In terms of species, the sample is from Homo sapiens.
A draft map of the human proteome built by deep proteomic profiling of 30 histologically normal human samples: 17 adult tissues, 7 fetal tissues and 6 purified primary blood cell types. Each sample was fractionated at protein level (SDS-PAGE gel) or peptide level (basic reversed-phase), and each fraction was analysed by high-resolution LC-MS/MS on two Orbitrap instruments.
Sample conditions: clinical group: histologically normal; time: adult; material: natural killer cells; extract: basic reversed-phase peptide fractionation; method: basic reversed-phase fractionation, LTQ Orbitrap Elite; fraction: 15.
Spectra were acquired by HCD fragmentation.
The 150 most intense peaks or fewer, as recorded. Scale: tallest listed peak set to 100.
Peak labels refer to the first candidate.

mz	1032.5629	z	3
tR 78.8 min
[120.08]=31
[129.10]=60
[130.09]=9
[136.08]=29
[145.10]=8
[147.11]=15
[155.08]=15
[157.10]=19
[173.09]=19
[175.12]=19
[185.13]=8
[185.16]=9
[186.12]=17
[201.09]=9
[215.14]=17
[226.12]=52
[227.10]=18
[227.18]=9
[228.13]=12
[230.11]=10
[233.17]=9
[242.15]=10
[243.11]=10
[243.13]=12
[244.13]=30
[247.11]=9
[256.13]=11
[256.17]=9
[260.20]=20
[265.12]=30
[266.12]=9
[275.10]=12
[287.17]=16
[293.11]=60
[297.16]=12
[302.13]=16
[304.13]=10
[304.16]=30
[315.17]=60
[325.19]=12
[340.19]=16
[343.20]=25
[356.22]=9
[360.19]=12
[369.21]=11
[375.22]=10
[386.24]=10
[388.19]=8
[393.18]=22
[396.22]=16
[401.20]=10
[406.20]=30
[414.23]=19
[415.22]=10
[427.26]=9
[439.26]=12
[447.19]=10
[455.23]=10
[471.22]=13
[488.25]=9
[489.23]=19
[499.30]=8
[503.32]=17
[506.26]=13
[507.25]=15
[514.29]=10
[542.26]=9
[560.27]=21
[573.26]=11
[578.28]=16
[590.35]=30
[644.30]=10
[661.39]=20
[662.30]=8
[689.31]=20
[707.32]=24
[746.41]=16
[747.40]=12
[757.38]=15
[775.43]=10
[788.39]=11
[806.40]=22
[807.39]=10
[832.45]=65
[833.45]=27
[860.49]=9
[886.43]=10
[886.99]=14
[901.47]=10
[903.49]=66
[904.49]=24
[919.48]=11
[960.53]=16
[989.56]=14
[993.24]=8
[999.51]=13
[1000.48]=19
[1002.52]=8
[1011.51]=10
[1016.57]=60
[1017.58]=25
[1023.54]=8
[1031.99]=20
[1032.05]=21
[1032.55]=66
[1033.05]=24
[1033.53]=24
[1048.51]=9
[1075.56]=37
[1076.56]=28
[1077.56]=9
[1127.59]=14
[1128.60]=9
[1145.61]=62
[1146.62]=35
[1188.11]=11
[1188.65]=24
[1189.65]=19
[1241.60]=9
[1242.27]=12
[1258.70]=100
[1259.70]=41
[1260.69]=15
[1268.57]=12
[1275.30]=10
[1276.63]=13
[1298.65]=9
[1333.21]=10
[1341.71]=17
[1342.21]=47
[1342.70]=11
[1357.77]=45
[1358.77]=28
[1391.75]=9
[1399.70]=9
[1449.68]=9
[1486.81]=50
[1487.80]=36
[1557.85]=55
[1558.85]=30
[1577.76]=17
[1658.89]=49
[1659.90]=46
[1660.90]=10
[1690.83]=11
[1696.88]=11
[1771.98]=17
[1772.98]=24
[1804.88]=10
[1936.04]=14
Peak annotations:
147.11 → y1 +K
260.20 → y2 +L
375.22 → y3 +D
503.32 → y4 +K
590.35 → y5 +S
661.39 → y6 +A
775.43 → y7 +N
832.45 → y8 +G
903.49 → y9 +A
1016.57 → y10 +L
1145.61 → y11 +E
1258.70 → y12 +L
1357.77 → y13 +V
1486.81 → y14 +E
1557.85 → y15 +A
1658.89 → y16 +T
1771.98 → y17 +L
1341.71 → y25++
173.09 → b2 +AT
244.13 → b3 +A
315.17 → b4 +A
414.23 → b5 +V
806.40 → b9
919.48 → b10 +I
129.10 → y1-H2O
130.09 → y1-NH3
1127.59 → y11-H2O
1023.54 → y19-H2O++
1333.21 → y25-NH3++
155.08 → b2-H2O
226.12 → b3-H2O
297.16 → b4-H2O
396.22 → b5-H2O
788.39 → b9-H2O
901.47 → b10-H2O
145.10 → a2
287.17 → a4
386.24 → a5
1032.55 → precursor+++
185.13 → AI internal
201.09 → AE internal
215.14 → LT internal
227.18 → IL internal
230.11 → SAA internal
242.15 → AAV internal
243.11 → AGN internal
243.13 → LE internal
256.17 → AAI internal
265.12 → EY-CO internal
275.10 → EY-H2O internal
293.11 → EY internal
302.13 → TAE internal
343.20 → TAAV internal
356.22 → ILE internal
388.19 → LEY-H2O internal
393.18 → YSAA internal
401.20 → TAEV internal
406.20 → LEY internal
415.22 → LTAE internal
427.26 → AILE internal
507.25 → EYLT internal
136.08 → Y immonium
266.12 → EY-CO internal M+1
833.45 → y8 M+1
904.49 → y9 M+1
1017.58 → y10 M+1
1128.60 → y11-H2O M+1
1146.62 → y11 M+1
1259.70 → y12 M+1
1342.21 → y25++ M+1
1358.77 → y13 M+1
1487.80 → y14 M+1
1558.85 → y15 M+1
1659.90 → y16 M+1
1660.90 → y16 M+2
1772.98 → y17 M+1
Likeliest peptide: ATAAVYSAAILEYLTAEVLELAGNASKDLK 90%
PTMs: none | Chemical formula: C139H227N33O46 | Mass error: +7.4 ppm | Intensity explained: 65% | Neutral mass: 3094.667 Da